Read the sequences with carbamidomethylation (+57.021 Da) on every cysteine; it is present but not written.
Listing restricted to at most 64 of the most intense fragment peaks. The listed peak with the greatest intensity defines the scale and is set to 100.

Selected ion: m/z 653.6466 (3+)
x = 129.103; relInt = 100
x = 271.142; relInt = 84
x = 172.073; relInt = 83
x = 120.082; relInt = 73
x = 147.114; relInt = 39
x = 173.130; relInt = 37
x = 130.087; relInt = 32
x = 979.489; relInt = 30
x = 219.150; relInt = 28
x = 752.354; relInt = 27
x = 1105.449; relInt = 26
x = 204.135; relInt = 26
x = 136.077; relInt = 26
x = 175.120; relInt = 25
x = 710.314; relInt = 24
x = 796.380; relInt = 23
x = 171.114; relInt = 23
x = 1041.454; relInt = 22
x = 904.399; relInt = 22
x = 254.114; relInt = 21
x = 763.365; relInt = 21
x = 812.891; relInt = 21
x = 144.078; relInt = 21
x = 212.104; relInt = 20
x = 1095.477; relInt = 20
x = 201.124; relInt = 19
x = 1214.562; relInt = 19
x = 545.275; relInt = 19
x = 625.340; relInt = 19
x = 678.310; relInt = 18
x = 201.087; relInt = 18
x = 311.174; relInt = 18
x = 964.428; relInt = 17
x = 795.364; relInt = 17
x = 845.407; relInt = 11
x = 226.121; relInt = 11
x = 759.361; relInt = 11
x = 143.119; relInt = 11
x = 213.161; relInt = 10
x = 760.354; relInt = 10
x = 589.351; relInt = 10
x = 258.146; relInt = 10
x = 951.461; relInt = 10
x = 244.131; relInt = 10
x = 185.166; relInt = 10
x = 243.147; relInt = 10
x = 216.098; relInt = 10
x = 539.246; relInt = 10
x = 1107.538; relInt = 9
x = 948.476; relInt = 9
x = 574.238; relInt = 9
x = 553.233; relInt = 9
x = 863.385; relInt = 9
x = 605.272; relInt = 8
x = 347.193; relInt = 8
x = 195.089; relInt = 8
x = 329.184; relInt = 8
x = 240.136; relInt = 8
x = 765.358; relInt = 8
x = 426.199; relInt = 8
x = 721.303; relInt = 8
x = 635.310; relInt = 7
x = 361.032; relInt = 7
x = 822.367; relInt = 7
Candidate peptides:
  NGVVAVTNVHM[Oxidation]TDEEAEK 0.90
Modified residues: oxidation on M11
Monoisotopic mass: 1957.9051 Da
Mass error: +6.6 ppm
Cleavages seen: 8 of 17
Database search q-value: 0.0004
Matched peaks: 129.103 (y1-H2O), 130.087 (y1-NH3), 144.078 (a2), 147.114 (y1), 172.073 (b2), 243.147 (a3), 254.114 (b3-NH3), 258.146 (y2-H2O), 271.142 (b3), 329.184 (y3-H2O), 347.193 (y3), 553.233 (y9++), 605.272 (y5), 678.310 (y12-CH4SO++), 710.314 (y12++), 763.365 (y14-CH4SO++), 795.364 (y14++), 904.399 (y8-CH4SO), 1041.454 (y9-CH4SO), 1105.449 (y9)

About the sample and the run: Material from Arabidopsis thaliana was analysed. Sample conditions: strain: Col-0; genotype: wild type; material: seedlings (cotyledons); treatment: lincomycin; time: 6 days after sowing; extract: soluble protein fraction. Enzymatic digestion was performed using trypsin. The measurements were made on Q Exactive.